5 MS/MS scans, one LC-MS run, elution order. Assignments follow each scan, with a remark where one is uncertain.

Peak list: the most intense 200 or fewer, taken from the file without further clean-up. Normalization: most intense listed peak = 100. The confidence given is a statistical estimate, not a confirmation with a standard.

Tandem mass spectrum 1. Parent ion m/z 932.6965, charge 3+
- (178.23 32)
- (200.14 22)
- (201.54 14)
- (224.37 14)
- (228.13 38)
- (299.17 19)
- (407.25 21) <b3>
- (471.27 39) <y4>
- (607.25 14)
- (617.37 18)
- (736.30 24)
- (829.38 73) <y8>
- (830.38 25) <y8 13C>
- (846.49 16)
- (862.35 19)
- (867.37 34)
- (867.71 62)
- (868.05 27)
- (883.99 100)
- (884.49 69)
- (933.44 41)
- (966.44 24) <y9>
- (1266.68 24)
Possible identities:
1. LHRIET(ph)DEES(ph)C(cam)DNAHGDADQPAR (possible)

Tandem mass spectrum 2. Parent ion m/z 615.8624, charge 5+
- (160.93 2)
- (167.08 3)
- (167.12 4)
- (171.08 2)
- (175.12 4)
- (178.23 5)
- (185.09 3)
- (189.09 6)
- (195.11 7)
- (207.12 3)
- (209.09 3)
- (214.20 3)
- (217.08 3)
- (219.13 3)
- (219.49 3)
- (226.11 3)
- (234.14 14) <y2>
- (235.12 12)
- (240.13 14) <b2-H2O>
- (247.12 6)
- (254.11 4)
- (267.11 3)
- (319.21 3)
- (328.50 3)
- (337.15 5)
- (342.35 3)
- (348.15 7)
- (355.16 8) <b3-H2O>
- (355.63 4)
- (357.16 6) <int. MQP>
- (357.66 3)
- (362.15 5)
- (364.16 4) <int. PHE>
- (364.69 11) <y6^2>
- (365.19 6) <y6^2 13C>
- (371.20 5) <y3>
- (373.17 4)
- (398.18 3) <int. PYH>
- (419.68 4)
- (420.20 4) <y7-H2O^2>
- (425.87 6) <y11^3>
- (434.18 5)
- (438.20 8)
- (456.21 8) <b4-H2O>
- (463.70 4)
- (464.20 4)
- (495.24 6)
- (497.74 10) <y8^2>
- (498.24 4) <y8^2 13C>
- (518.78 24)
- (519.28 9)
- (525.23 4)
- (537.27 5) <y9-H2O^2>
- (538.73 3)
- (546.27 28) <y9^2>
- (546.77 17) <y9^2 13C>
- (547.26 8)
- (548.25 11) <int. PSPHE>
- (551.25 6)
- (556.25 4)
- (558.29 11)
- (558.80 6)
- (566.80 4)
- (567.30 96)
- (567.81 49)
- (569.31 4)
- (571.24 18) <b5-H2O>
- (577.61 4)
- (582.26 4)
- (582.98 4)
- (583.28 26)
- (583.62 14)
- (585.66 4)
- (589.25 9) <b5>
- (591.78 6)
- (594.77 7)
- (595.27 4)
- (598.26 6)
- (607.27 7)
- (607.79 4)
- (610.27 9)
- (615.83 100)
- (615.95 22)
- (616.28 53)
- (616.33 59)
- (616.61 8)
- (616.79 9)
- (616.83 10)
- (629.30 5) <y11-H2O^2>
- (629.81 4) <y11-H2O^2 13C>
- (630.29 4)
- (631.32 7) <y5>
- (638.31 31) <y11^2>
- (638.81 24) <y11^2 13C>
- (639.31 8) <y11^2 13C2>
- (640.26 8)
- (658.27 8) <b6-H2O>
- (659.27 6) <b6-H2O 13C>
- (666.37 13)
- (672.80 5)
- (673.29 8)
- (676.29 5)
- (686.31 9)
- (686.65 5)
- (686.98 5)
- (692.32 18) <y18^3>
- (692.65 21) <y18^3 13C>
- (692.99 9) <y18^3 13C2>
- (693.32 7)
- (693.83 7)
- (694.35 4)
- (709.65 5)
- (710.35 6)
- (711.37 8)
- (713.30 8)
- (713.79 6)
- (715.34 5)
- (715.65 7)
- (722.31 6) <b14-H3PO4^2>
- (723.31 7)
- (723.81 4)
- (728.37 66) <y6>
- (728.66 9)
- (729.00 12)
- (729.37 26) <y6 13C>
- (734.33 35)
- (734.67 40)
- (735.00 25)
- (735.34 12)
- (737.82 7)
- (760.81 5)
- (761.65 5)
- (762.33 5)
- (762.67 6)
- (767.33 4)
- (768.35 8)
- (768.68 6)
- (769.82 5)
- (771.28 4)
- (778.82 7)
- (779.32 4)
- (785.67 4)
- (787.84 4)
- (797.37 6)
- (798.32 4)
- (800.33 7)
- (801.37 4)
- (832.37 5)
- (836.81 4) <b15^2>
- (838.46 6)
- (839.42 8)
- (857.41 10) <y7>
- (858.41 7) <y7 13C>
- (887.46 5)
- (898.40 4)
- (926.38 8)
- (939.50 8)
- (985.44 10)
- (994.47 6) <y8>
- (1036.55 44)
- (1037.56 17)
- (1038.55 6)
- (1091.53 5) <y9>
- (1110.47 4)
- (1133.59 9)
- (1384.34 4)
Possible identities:
1. EKDTDSTGS(ph)PDRDGMQPSPHEPPYHSK (likely)
2. EKDTDST(ph)GSPDRDGMQPSPHEPPYHSK (unlikely)
3. EKDTDS(ph)TGSPDRDGMQPSPHEPPYHSK (unlikely)
Localization is not certain.
Taxon: Mus musculus

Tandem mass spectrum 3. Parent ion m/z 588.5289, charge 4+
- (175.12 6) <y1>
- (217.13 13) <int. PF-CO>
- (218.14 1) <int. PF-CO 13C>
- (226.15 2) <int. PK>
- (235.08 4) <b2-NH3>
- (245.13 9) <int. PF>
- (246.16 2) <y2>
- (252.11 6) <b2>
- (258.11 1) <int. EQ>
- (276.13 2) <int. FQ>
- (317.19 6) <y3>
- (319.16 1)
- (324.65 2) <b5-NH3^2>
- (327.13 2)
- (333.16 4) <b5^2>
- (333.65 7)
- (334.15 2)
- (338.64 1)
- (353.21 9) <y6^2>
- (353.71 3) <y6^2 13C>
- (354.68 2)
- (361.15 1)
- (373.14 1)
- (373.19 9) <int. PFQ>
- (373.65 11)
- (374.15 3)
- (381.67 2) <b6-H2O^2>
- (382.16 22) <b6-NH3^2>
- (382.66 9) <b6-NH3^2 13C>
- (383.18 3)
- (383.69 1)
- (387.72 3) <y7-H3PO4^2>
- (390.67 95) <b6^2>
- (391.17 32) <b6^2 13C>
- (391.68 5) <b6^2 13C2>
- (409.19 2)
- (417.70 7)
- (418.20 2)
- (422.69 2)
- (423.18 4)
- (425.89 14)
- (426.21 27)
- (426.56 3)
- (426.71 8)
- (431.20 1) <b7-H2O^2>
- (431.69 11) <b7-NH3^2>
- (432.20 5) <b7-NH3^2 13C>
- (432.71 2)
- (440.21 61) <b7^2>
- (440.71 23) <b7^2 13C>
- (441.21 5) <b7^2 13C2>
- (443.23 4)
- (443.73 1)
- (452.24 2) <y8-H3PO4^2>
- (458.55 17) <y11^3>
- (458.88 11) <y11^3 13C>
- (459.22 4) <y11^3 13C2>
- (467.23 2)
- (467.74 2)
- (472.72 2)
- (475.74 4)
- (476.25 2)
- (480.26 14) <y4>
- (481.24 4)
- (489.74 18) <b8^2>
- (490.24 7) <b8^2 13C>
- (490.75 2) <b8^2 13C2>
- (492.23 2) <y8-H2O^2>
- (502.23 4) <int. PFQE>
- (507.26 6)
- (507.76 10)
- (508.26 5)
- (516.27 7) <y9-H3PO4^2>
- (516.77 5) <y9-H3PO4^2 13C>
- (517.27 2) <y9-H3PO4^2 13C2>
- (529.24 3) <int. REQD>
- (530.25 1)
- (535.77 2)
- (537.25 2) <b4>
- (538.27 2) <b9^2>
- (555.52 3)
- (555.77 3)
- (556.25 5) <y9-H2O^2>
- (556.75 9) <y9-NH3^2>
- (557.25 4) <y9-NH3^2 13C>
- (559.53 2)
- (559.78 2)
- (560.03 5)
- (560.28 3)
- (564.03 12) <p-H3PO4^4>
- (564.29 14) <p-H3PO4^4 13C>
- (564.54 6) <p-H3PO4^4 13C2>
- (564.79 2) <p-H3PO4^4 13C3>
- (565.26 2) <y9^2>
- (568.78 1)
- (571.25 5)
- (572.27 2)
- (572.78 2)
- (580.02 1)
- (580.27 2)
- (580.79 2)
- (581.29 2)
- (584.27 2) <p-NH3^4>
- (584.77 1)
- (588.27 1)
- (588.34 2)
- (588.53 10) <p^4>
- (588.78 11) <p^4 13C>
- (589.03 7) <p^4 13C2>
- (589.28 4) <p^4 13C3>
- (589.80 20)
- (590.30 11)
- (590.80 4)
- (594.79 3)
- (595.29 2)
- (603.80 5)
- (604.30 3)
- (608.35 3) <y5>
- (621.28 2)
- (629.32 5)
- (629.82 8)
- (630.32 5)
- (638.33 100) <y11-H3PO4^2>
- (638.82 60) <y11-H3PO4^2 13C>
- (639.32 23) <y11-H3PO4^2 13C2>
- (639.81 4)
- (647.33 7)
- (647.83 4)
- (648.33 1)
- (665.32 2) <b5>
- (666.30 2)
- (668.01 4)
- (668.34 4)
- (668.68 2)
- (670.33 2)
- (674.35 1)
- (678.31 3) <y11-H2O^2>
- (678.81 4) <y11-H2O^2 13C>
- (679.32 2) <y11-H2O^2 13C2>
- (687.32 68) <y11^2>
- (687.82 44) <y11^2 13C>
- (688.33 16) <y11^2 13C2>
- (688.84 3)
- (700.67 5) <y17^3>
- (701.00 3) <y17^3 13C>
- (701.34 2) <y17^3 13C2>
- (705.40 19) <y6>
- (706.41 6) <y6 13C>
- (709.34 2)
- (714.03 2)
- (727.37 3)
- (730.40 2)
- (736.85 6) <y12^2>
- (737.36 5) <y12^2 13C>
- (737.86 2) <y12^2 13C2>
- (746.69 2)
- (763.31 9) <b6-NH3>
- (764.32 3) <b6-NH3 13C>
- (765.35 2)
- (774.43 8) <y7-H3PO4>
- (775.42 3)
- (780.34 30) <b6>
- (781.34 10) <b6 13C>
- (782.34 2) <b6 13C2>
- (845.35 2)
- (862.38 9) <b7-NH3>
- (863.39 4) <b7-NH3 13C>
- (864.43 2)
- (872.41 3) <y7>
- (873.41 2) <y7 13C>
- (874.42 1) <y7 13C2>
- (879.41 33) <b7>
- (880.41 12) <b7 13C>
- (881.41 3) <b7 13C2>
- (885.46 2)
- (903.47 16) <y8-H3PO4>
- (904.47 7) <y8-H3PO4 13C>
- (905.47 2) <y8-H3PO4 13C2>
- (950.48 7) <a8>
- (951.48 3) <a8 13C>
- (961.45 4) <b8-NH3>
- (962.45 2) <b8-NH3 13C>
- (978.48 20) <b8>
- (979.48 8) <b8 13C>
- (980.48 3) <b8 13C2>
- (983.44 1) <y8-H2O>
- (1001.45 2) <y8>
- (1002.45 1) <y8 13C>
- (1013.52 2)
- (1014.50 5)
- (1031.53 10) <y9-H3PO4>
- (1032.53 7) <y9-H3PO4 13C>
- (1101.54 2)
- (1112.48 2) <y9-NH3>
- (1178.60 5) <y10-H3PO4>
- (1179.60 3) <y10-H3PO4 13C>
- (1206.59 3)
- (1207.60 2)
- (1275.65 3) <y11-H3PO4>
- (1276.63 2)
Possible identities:
1. NHREQDVVPFQES(ph)PKYAAR (confident)
Formula: C99H152N31O34P
Matched intensity: 78%
Bonds covered: 16 of 18
Taxon: Mus musculus

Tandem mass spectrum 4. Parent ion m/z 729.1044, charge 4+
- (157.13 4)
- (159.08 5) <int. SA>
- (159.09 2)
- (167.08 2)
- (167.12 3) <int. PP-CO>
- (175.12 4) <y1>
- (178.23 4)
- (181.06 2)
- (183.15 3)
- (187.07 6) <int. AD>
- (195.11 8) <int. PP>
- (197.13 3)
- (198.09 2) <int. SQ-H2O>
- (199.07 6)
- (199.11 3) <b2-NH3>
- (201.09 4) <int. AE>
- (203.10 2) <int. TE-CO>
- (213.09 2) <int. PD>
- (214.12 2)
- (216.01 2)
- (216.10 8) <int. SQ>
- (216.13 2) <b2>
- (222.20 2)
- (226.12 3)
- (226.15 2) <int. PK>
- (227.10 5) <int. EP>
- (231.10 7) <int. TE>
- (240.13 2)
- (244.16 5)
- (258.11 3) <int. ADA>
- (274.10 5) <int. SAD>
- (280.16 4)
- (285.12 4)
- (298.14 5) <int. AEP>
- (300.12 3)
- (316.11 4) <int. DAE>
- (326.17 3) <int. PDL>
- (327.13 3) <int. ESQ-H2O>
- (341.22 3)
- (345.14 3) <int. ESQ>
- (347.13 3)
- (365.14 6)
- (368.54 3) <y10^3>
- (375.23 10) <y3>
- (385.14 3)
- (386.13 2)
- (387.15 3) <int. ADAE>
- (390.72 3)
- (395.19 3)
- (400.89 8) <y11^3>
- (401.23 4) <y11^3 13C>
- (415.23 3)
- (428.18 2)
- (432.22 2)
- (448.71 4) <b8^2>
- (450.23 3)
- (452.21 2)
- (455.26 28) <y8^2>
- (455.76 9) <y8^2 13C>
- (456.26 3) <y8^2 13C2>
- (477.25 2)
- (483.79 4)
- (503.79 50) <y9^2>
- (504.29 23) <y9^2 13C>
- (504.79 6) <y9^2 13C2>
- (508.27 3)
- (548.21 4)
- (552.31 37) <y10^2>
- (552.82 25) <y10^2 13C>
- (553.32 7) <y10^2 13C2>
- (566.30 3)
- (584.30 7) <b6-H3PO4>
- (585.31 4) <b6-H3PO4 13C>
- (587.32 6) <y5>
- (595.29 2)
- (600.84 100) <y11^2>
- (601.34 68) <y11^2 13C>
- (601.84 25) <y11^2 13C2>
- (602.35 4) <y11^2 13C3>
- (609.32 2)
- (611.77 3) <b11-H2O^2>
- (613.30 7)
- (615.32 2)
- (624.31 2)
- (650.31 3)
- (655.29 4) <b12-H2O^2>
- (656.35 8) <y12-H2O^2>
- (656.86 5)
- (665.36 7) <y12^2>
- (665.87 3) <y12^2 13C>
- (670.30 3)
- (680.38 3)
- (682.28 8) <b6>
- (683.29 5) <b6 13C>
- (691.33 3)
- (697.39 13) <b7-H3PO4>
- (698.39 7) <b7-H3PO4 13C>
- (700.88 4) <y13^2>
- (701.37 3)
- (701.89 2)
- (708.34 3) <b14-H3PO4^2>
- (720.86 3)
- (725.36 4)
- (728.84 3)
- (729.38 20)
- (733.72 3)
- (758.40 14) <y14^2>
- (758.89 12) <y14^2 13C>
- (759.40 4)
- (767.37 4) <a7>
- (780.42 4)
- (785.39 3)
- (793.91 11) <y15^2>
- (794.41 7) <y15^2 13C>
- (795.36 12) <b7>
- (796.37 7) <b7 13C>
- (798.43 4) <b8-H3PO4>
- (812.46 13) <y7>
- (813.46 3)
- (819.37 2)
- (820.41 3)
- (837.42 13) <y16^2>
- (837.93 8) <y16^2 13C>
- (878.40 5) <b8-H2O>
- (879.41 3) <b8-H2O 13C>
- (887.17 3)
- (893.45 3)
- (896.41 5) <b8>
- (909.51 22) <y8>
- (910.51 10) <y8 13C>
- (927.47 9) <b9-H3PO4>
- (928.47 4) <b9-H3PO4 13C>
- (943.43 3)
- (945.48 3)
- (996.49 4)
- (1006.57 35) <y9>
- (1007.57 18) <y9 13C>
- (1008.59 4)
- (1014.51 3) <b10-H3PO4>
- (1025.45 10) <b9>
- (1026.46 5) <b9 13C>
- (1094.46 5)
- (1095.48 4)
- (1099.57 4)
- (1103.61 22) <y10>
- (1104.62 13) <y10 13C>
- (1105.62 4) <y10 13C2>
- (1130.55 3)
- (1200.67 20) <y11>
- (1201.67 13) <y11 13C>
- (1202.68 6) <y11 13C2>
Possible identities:
1. SKGS(ph)LEITESQSADAEPPPPPKPDLSR (probable)
2. S(ph)KGSLEITESQSADAEPPPPPKPDLSR (unlikely)
Localization is not certain.
Formula: C121H198N33O48P
Matched intensity: 80%
Bonds covered: 18 of 26
Taxon: Mus musculus

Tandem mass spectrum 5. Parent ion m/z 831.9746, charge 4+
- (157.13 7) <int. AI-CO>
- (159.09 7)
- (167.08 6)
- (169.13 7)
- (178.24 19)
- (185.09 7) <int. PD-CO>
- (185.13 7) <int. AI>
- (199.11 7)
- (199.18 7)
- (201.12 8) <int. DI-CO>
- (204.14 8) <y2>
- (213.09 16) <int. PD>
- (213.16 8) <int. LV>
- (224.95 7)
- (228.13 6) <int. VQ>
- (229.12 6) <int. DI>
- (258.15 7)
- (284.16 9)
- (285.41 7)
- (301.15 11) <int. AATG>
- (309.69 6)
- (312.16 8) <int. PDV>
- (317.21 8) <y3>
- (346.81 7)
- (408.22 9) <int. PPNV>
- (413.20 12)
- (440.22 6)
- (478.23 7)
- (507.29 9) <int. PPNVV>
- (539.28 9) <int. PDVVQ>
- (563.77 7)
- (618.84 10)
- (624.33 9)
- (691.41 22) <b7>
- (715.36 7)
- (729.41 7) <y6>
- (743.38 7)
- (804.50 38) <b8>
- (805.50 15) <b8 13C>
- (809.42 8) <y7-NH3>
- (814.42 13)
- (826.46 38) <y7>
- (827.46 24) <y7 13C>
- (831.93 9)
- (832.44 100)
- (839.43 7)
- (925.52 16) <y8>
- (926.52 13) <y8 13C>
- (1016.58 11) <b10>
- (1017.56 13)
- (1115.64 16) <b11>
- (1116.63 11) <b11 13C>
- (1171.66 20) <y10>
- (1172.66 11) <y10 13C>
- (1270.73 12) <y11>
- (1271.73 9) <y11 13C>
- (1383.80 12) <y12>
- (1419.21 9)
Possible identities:
1. LPPNVVAIPDVVQAATGADILVFVVPHQFIGK (probable)
Formula: C157H250N38O41
Matched intensity: 57%
Bonds covered: 12 of 31
Taxon: Mus musculus

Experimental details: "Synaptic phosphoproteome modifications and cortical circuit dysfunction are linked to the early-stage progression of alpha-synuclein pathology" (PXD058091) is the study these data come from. organism=Mus musculus. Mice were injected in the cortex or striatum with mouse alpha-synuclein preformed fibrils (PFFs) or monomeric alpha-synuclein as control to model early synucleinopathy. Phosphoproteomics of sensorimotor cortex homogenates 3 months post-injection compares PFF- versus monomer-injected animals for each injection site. Sample details: strain: C57; material: sensorimotor cortex homogenate; treatment: alpha-synuclein preformed fibrils; time: 3 months post-injection; extract: phosphopeptide enrichment (PolyMAC). Protein cleavage by trypsin. Tandem mass spectra were obtained on Orbitrap Fusion Lumos by means of HCD fragmentation.